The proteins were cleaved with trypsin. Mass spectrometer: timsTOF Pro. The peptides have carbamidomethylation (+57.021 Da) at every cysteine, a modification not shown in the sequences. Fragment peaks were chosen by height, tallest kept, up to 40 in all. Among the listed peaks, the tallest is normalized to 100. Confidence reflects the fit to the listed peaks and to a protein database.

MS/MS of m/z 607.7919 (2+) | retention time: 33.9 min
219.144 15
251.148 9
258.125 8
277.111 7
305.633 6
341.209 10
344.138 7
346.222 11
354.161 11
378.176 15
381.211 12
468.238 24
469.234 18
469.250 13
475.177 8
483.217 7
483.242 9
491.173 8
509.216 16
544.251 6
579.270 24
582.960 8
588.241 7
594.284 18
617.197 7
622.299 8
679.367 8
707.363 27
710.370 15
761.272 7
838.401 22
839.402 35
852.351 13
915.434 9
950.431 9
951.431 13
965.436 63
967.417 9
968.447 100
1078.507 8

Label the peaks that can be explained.
381.211 → y3
468.238 → y4
710.370 → y6
839.402 → y7
968.447 → y8
579.270 → y5-H2O
950.431 → y8-H2O
951.431 → y8-NH3
219.144 → a2

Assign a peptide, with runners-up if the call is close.
FVEELESYAK
P(correct): 99%
Further peaks fit a co-eluting peptide: HILDDIMCAK/2 at m/z 608.29, with b2 251.148, y3 378.176, y4 509.216, b5 594.284, y5 622.299, b6 707.363, b7 838.401, y7 852.351, y8 965.436